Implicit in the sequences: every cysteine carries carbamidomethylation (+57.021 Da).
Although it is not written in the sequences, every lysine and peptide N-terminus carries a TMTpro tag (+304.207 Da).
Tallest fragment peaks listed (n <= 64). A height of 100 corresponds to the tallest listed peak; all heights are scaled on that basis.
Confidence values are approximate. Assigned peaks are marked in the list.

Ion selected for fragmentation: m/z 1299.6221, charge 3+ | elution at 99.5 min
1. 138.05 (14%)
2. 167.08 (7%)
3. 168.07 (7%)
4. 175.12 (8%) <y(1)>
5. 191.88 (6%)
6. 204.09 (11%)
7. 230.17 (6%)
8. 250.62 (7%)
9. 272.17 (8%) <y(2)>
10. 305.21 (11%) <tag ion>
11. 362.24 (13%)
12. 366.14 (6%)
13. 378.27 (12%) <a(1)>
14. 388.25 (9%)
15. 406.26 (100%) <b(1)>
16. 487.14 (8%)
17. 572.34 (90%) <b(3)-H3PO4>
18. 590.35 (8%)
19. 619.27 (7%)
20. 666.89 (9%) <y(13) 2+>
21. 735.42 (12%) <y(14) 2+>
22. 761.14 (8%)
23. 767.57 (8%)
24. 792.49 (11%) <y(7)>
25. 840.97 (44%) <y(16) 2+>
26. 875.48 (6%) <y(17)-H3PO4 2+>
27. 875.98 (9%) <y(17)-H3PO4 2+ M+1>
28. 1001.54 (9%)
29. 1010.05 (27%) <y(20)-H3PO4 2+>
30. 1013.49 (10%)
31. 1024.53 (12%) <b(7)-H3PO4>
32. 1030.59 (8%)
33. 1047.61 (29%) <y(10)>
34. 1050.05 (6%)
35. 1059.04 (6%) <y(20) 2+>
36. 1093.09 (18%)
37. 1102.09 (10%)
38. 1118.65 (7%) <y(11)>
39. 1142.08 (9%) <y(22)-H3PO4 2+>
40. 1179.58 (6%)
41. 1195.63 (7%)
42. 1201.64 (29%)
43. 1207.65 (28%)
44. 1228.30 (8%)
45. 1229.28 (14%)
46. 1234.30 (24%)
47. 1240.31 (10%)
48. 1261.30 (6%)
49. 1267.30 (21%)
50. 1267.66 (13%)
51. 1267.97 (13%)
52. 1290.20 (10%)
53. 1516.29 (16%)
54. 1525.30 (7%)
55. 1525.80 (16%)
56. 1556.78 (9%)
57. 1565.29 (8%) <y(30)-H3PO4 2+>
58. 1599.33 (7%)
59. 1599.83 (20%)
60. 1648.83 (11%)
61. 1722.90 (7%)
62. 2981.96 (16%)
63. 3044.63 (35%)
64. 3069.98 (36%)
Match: TPS(+79.97)PPEEPSPLPS(+79.97)PTAS(+79.97)PNHTLAPASPAPVRPR
ID confidence: 70%
Close rivals: TPS(+79.97)PPEEPS(+79.97)PLPSPTAS(+79.97)PNHTLAPASPAPVRPR, probability 15%
The site of the modification is ambiguous.

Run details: The sample material stems from Mus musculus. Conditions of this sample: material: whole brain; time: postnatal day 21; extract: phosphopeptide immunoaffinity enrichment. Enzymatic digestion was performed using trypsin. Which instrument and fragmentation? Orbitrap Fusion and HCD.